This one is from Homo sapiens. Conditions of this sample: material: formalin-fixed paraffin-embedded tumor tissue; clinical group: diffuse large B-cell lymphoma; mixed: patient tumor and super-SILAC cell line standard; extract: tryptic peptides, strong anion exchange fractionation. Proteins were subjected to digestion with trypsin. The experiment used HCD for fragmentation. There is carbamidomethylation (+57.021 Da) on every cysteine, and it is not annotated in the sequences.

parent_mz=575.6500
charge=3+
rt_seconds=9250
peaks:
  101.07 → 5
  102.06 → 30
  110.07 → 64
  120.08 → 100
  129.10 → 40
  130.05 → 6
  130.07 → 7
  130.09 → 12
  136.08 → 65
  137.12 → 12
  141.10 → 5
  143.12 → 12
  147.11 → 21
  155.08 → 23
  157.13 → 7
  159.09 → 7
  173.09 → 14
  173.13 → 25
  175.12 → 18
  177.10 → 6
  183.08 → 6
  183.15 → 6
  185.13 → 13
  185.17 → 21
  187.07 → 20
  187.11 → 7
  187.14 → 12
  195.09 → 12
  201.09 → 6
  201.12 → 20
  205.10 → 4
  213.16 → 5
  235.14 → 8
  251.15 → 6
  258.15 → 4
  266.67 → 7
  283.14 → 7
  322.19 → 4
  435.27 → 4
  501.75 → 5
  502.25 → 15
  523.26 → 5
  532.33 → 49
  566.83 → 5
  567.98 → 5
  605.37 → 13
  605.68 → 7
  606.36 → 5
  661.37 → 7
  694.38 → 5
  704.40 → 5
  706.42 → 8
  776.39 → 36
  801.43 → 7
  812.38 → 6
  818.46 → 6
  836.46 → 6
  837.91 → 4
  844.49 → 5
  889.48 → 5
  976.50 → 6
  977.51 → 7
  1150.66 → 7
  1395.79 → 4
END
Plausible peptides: {"EKQHLLSIDEPLFR": "98%"}
Modifications: none; Theoretical neutral mass: 1723.9257 Da; Error: +1.4 ppm; Protein match: E3 ubiquitin-protein ligase RNF213 (RNF213, Q63HN8); Stretches of unproven order: E1-K2, Q3-H4, L5-S7
Assignments:
- 101.07: immonium Q
- 102.06: a(1)
- 110.07: immonium H
- 120.08: immonium F
- 175.12: y(1)
- 258.15: b(2)
- 266.67: y(4)²⁺
- 322.19: y(2)
- 435.27: y(3)
- 523.26: b(4)
- 532.33: y(4)
- 661.37: y(5)
- 776.39: y(6)
- 818.46: b(7)-H2O
- 836.46: b(7)
- 889.48: y(7)